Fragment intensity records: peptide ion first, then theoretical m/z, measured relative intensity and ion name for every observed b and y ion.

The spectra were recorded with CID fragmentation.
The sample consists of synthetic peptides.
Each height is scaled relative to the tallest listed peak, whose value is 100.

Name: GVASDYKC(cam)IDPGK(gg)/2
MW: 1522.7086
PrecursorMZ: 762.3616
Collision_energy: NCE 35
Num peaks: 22
261.16 8 y1
318.18 10 y2
415.23 94 y3
430.19 1 b5
530.26 11 y4
547.77 16 y8++
593.26 4 b6
643.34 1 y5
648.80 6 y10++
684.32 7 y11++
721.35 4 b7
733.85 3 y12++
803.37 4 y6
881.38 2 b8
931.47 4 y7
994.47 19 b9
1094.53 6 y8
1109.49 100 b10
1206.55 1 b11
1209.56 2 y9
1263.57 4 b12
1296.59 2 y10

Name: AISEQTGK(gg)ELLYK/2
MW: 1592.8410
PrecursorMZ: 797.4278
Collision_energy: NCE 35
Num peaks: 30
272.16 3 b3
310.18 25 y2
401.20 4 b4
423.26 20 y3
454.27 2 y6++
482.78 1 y7++
529.26 6 b5
529.76 4 b9++
533.30 2 y8++
536.34 20 y4
586.30 10 b10++
597.33 5 y9++
630.31 9 b6
661.85 6 y10++
665.39 29 y5
687.33 10 b7
705.37 100 y11++
724.38 5 b12++
761.91 7 y12++
907.52 11 y6
929.47 13 b8
964.55 57 y7
1058.51 10 b9
1065.59 90 y8
1171.60 21 b10
1193.65 23 y9
1284.68 29 b11
1322.70 3 y10
1409.73 14 y11
1447.74 16 b12

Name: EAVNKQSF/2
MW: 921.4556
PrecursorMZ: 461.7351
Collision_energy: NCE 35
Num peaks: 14
166.09 100 y1
201.09 7 b2
253.12 93 y2
300.16 13 b3
361.70 53 y6++
379.20 60 b7++
381.18 20 y3
397.21 7 y7++
414.20 13 b4
509.27 53 y4
623.31 100 y5
670.35 20 b6
722.38 40 y6
757.38 40 b7

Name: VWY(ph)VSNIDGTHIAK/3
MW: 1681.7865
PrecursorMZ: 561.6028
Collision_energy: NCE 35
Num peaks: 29
218.15 4 y2
234.65 2 y4++
285.17 1 y5++
286.15 15 b2
313.68 11 y6++
331.23 4 y3
371.20 7 y7++
427.74 7 y8++
468.29 9 y4
484.76 11 y9++
528.28 30 y10++
529.18 27 b3
569.34 2 y5
577.81 13 y11++
626.36 18 y6
628.25 14 b4
676.79 5 b11++
699.33 100 y12++
715.29 17 b5
733.33 8 b12++
741.39 50 y7
768.85 7 b13++
792.37 34 y13++
829.33 27 b6
854.47 4 y8
942.41 8 b7
968.52 1 y9
1055.55 1 y10
1057.44 3 b8

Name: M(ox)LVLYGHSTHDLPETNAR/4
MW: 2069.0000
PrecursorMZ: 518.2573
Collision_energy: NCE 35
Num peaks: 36
175.12 2 y1
261.13 7 b2
344.17 100 y6++
360.20 13 y3
385.19 2 y10+++
400.72 5 y7++
415.72 2 b7++
424.20 20 b11+++
458.23 2 y8++
459.23 5 b8++
459.89 4 y12+++
461.25 16 y4
461.90 80 b12+++
473.28 6 b4
478.90 6 y13+++
494.25 4 b13+++
509.75 44 b9++
526.76 2 y9++
533.25 7 y14+++
537.26 1 b14+++
570.94 44 y15+++
578.28 2 b10++
590.29 15 y5
603.97 67 y16+++
608.96 4 b16+++
620.80 2 y11++
632.64 1 b17+++
636.34 56 b5
641.66 15 y17+++
687.34 46 y6
689.33 2 y12++
692.34 96 b12++
693.36 23 b6
799.37 6 y14++
800.43 4 y7
805.39 4 b14++

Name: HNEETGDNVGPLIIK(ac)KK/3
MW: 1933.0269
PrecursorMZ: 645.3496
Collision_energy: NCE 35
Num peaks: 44
252.11 11 b2
275.21 3 y2
336.24 2 y5++
381.15 6 b3
392.15 3 b7++
392.79 1 y6++
441.31 37 y7++
445.31 15 y3
449.17 6 b8++
469.82 100 y8++
498.70 25 b9++
510.19 17 b4
519.36 14 y9++
527.22 7 b10++
558.40 36 y4
575.74 4 b11++
576.38 38 y10++
611.24 8 b5
632.28 4 b12++
633.89 24 y11++
662.40 9 y12++
668.26 5 b6
671.48 30 y5
688.83 6 b13++
712.93 23 y13++
745.37 4 b14++
777.45 17 y14++
783.29 30 b7
784.57 16 y6
830.42 3 b15++
841.97 67 y15++
881.62 77 y7
894.47 4 b16++
897.33 63 b8
898.99 96 y16++
938.64 97 y8
996.40 39 b9
1037.71 5 y9
1053.42 27 b10
1151.75 3 y10
1263.56 5 b12
1376.64 2 b13
1489.73 1 b14
1659.83 1 b15